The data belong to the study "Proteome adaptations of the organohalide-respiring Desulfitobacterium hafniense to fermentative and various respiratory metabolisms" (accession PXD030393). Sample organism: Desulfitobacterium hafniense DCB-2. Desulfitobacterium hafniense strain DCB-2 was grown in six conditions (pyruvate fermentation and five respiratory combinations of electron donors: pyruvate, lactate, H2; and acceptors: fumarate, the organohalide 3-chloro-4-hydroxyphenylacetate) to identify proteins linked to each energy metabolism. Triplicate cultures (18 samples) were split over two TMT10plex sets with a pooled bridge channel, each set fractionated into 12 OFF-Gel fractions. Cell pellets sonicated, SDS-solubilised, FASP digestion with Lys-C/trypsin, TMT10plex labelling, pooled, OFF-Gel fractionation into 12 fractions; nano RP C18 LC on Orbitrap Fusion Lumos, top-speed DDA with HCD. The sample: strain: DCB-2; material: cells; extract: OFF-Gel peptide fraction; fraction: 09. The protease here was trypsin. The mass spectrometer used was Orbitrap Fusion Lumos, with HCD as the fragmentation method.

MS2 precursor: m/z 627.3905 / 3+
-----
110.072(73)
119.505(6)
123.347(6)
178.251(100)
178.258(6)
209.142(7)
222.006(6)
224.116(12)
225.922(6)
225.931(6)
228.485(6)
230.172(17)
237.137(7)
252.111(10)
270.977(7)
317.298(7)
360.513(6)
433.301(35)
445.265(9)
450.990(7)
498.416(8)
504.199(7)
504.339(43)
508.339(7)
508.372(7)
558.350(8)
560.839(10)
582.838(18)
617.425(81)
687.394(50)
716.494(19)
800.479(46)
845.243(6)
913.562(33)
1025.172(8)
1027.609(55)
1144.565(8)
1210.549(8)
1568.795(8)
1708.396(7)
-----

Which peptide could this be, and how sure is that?
(+229.16)-NTLELLNHVLAGK(+229.16), probability 99%

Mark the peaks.
110.072 imm H | 209.142 int HV-CO | 224.116 int NH-CO | 230.172 intact tag | 237.137 int HV | 252.111 int NH | 433.301 y2 | 445.265 b2 | 504.339 y3 | 558.350 b3 | 582.838 b8^2+ | 617.425 y4 | 687.394 b4 | 716.494 y5 | 800.479 b5 | 913.562 b6 | 1027.609 b7